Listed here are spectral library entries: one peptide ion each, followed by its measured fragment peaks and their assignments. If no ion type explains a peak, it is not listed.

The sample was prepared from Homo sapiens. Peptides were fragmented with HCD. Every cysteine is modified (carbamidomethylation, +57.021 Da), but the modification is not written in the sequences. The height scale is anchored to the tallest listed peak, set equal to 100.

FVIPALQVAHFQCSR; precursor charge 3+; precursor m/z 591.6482
101.072 9 imm(Q)
110.072 25 imm(H)
120.081 100 imm(F)
175.119 26 y1
219.150 63 a2
247.144 44 b2
282.183 11 int. IPA
341.221 9 int. LQV
410.239 10 int. PALQ
550.244 8 y4
623.311 14 y10++
658.832 10 y11++
697.310 14 y5
707.359 22 y12++
707.860 22 y12++ isotope
834.365 22 y6
905.407 33 y7
1004.474 20 y8
1132.533 13 y9
Estimated confidence: very high

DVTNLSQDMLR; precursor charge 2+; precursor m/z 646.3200
158.093 3 y1-NH3
175.120 18 y1
187.108 59 a2
198.089 5 int. TN-H2O
200.140 4 int. NL-CO
201.124 2 int. VT
215.103 25 b2
216.099 23 int. TN
228.135 4 int. NL
271.177 2 y2-NH3
288.204 6 y2
298.141 10 b3-H2O
311.172 2 int. TNL-H2O
316.150 5 b3
329.183 5 int. TNL
331.126 5 int. SQD
412.183 5 b4-H2O
413.167 3 b4-NH3
419.245 29 y3
430.196 3 b4
444.211 2 int. LSQD
517.247 2 y4-NH3
526.254 3 b5-NH3
534.272 14 y4
543.280 6 b5
644.318 3 y5-H2O
662.330 23 y5
731.349 3 y6-H2O
732.338 4 y6-NH3
749.363 100 y6
844.436 3 y7-H2O
862.447 29 y7
959.468 5 y8-NH3
976.492 19 y8
1060.513 6 y9-NH3
1077.538 17 y9
Estimated confidence: very high

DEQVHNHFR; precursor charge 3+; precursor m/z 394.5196
110.072 45 imm(H)
120.081 5 imm(F)
175.120 35 y1
209.140 5 int. VH-CO
217.083 60 a2
230.127 9 y3++
237.135 19 int. VH
245.077 20 b2
252.110 25 int. HN
278.636 7 y4-NH3++
285.135 5 int. HF
287.149 11 y4++
305.161 5 y2-NH3
322.188 46 y2
347.165 26 y5-NH3++
355.679 71 y5++
405.213 18 y6++
442.222 5 y3-NH3
459.248 50 y3
460.731 35 y7-NH3++
556.265 26 y4-NH3
573.291 100 y4
693.325 9 y5-NH3
710.350 51 y5
Estimated confidence: very high

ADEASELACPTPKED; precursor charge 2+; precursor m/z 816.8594
102.055 14 imm(E)
133.043 6 imm(C(cam))
157.134 6 int. LA-CO
159.076 17 a2
185.128 8 int. LA
187.071 46 b2
199.071 4 int. SE-H2O
201.087 12 int. EA
215.139 16 int. EL-CO
217.082 8 int. SE
226.155 52 int. PK
232.075 7 int. AC
243.134 23 int. EL
245.076 26 y2-H2O
288.119 8 a3
298.102 11 b3-H2O
314.170 14 int. ELA
316.114 47 b3
330.166 9 int. SEL
355.196 15 int. PKE
387.150 13 b4
391.185 12 y3
488.235 100 y4
585.213 7 b6-H2O
589.277 9 y5
603.228 6 b6
668.329 12 y6-H2O
686.334 39 y6
698.297 8 b7-H2O
828.359 3 y7-H2O
829.338 9 y7-NH3
846.365 25 y7
917.399 18 y8
1030.490 17 y9
1159.535 11 y10
1246.561 18 y11
1317.586 9 y12
Estimated confidence: very high